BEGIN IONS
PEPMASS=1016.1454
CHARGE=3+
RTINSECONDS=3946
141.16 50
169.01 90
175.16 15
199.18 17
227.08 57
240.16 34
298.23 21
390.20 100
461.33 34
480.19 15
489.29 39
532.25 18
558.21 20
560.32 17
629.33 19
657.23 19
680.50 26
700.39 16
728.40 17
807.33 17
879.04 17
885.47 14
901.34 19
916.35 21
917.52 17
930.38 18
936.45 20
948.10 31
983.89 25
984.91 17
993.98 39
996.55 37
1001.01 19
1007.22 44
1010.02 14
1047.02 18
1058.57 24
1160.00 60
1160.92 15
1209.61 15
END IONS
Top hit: APAPEYVPETPHHSDWQRPSFHFEGK (confidence 0.90)
Modifications: none
Chemical formula: C140H192N38O40
Precursor mass error: -0.5 ppm
Explained intensity: 41%
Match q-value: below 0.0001
Measured neutral mass: 3045.414 Da
Order not shown by the fragments: A1-P2, P4-Y6, P8-E9, H12-H22, F23-K26
Peak labels: 141.16 a2, 169.01 b2, 240.16 b3, 480.19 y4, 629.33 b6, 700.39 a7 or b18^3, 728.40 b7, 807.33 b8-H2O, 930.38 y8-H2O, 936.45 b9-H2O or y23^3, 948.10 y15^2, 996.55 y16^2, 1047.02 y17^2, 1160.00 y19^2, 1209.61 y20^2

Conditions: Sample details: organism: Salmonella enterica serovar Typhimurium; material: cells; medium: M9CA medium with glucose. Digestion enzyme: trypsin. Spectra were acquired on Orbitrap Fusion Lumos. Fragment tolerance: 0.5 m/z.